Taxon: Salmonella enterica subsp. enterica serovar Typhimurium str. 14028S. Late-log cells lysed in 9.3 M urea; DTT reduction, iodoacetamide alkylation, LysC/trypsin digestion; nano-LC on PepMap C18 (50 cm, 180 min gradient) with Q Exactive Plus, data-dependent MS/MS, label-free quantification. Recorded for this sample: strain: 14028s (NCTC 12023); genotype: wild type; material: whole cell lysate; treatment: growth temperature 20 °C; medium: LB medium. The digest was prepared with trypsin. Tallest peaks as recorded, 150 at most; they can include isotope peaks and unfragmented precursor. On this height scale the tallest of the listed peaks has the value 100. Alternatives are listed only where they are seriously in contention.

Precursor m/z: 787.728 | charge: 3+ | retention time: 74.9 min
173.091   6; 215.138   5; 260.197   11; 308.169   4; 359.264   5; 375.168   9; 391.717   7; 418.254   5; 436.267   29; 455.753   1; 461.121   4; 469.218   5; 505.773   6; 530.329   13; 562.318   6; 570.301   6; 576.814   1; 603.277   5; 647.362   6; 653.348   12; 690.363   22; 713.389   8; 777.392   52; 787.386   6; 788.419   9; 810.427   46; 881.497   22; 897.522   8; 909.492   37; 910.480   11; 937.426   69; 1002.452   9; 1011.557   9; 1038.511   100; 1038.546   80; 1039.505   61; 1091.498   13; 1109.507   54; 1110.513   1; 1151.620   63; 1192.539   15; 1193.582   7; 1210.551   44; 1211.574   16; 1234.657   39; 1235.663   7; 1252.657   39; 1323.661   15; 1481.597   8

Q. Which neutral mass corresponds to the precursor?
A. Result 2360.162 Da; calc: (m/z − 1.00728) × 3.

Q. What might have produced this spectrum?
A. KGIHPNYVEITATC(+57.02)SC(+57.02)GNVIK (prob. 99%)

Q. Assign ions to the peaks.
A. 173.091: int(TA), 215.138: int(IT), 260.197: y2, 308.169: int(GIH), 359.264: y3, 375.168: int(PNY), 418.254: b4-H2O, 436.267: b4, 469.218: y8++, 530.329: y5, 603.277: int(PNYVE), 647.362: b6, 653.348: b12-H2O++, 690.363: y6, 777.392: y7, 810.427: b7, 881.497: a8, 909.492: b8, 937.426: y8, 1038.546: b9, 1091.498: y10-H2O, 1109.507: y10, 1110.513: y10 M+1, 1151.620: b10, 1192.539: y11-H2O, 1210.551: y11, 1234.657: b11-H2O, 1235.663: b11-H2O M+1, 1252.657: b11

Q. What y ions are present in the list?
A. y2, y3, y5, y6, y7, y8, y10 and y11.

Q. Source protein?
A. Large ribosomal subunit protein bL31 (rpmE, P66191, Salmonella typhimurium), residues 3 to 23 (shared; other genes: 1).

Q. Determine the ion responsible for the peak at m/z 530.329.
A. The peak at m/z 530.329 is y5: the last 5 residues (GNVIK), charge 1+.